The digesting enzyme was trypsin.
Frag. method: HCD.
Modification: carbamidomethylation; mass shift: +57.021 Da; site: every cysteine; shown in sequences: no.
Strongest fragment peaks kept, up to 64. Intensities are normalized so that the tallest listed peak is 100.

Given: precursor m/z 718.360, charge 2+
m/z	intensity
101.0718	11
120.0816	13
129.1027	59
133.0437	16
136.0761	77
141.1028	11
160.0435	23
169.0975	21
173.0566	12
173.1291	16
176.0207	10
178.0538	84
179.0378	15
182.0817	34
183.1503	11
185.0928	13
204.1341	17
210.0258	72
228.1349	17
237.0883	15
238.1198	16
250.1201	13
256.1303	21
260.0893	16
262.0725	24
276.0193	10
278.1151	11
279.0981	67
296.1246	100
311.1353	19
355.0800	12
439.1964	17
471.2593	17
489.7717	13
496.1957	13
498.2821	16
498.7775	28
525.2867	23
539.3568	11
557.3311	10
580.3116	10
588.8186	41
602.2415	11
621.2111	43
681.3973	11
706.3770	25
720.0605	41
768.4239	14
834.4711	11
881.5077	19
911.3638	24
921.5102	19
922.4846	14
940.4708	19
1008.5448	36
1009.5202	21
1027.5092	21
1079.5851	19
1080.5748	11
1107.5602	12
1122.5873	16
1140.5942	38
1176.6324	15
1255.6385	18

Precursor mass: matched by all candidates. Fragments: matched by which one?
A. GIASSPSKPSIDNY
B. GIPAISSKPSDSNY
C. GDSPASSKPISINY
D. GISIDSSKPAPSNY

Option C.

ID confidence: confident
Peaks accounted for:
y2 296.1246
Imm-Y 136.0761
y2-17 279.0981
y11^2+ 588.8186
b12 1140.5942
y9 1008.5448
y1 182.0817
y6 706.3770
b11 1027.5092
internal SPA 256.1303
y8 921.5102
y10 1079.5851
b10 940.4708
internal PASSK 471.2593
b3 260.0893
b12-18 1122.5873
internal SPA-18 238.1198
y11 1176.6324
b2 173.0566
y2-18 278.1151
b7 602.2415
y7 834.4711
y11-17^2+ 580.3116